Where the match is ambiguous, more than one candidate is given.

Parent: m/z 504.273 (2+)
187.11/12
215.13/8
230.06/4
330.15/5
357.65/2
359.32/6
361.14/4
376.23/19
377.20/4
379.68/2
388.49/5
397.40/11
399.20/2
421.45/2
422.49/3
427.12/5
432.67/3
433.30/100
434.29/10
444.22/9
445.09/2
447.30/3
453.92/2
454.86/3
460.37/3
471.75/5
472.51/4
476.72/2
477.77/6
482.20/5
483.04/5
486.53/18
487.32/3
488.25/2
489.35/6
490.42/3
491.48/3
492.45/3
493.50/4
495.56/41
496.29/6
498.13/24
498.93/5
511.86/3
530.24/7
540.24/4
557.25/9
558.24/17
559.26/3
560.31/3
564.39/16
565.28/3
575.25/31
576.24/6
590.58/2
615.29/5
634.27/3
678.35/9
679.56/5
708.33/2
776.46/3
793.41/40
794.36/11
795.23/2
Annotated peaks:
376.23 y1
433.30 y2
564.39 y3
678.35 y4
793.41 y5
397.40 y5^2
215.13 b2
330.15 b3
444.22 b4
575.25 b5
557.25 b5-18
558.24 b5-17
615.29 b6-17
187.11 a2
495.56 parent-18^2
377.20 y1 13C
434.29 y2 13C
445.09 b4 13C
559.26 b5-17 13C
565.28 y3 13C
576.24 b5 13C
794.36 y5 13C
Putative peptide: TIDNMGK[TMT6plex]
Reliability: almost certain, 99%
Lower-ranked matches: none
PTMs: a TMT 6/10/11-plex tag on K7
Elemental formula: C39[13C]4H75N10[15N]O14S
Calculated mass: 1006.5320 Da
Matched intensity: 66%
Source protein: Amine oxidase [flavin-containing] A (MAOA, P21397)
Residues: 130-136
Precursor neutral mass: 1006.531 Da
Residues whose order the peaks leave open: T1-I2

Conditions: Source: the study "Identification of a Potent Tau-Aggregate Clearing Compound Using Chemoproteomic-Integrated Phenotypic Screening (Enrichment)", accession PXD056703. Organism of origin: Homo sapiens. Proteins were proteolysed with trypsin. MS2 spectra: CID, acquired on Orbitrap Fusion Lumos. Fragment tolerance: 0.5 m/z.